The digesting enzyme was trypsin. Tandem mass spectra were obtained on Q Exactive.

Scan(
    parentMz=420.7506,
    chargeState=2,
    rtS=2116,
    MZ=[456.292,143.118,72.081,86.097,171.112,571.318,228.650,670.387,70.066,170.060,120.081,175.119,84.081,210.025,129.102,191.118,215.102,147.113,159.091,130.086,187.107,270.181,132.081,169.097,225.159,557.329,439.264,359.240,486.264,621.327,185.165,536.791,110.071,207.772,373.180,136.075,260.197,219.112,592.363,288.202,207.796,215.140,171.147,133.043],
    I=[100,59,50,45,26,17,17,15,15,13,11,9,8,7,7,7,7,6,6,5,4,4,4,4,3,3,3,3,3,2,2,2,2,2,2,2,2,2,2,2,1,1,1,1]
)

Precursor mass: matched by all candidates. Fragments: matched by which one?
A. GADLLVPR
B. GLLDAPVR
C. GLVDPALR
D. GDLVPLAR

Answer: C, GLVDPALR.

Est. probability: 99%
Peak annotations: y1 at 175.119, y2 at 288.202, y3 at 359.240, y4 at 456.292, y4++ at 228.650, y5 at 571.318, y6 at 670.387, b2 at 171.112, b3 at 270.181, y4-NH3 at 439.264, a2 at 143.118, internal PA at 169.097, internal VD-CO at 187.107, internal VD at 215.102, imm. P at 70.066, imm. V at 72.081, imm. L/I at 86.097